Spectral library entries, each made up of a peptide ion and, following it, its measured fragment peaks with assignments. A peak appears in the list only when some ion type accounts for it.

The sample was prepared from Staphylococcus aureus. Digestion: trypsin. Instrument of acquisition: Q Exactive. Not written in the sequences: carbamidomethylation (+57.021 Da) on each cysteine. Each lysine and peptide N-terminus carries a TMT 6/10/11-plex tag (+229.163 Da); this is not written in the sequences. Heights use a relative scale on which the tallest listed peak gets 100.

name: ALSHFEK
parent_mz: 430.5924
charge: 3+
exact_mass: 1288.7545
moz: [110.072, 120.081, 197.103, 225.098, 230.170, 257.140, 273.212, 285.134, 301.207, 376.276, 386.296, 414.291, 473.328, 483.313, 487.308, 501.323, 505.318, 610.387, 620.372, 638.382, 652.386, 757.456, 785.450, 789.445, 876.477, 914.493]
ab: [100, 38, 2, 2, 21, 2, 4, 1, 16, 30, 5, 28, 28, 17, 7, 62, 39, 26, 8, 19, 34, 2, 2, 5, 2, 2]
ann: ["imm H", "imm F", "int SH-28", "int SH", "intact tag", "int HF-28", "a1", "int HF", "b1", "y1", "a2", "b2", "a3", "b3-18", "y2-18", "b3", "y2", "a4", "b4-18", "b4", "y3", "a5", "b5", "y4", "y5", "b6"]
Assignment confidence: confident

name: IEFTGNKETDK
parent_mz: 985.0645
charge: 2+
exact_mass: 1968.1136
moz: [230.170, 315.259, 343.254, 376.276, 444.302, 472.297, 491.302, 591.371, 592.348, 619.365, 689.392, 692.418, 703.381, 720.413, 777.435, 797.430, 813.942, 874.445, 891.476, 976.059, 1078.653, 1192.696, 1248.735, 1249.722, 1350.769, 1377.779, 1378.780, 1479.822, 1497.832, 1593.854, 1626.872]
ab: [100, 21, 26, 84, 7, 36, 7, 6, 14, 13, 3, 3, 2, 10, 4, 11, 4, 2, 5, 4, 7, 4, 4, 19, 14, 5, 6, 2, 15, 15, 6]
ann: ["intact tag", "a1", "b1", "y1", "a2", "b2", "y2", "a3", "y3", "b3", "b8(2+)", "a4", "y4-18", "b4", "b5", "b10(2+)", "y10(2+)", "b6-17", "b6", "prec-18(2+)", "y5", "y6", "b7", "y7", "y8", "b8", "b8 13C", "y9-18", "y9", "b10", "y10"]
Assignment confidence: confident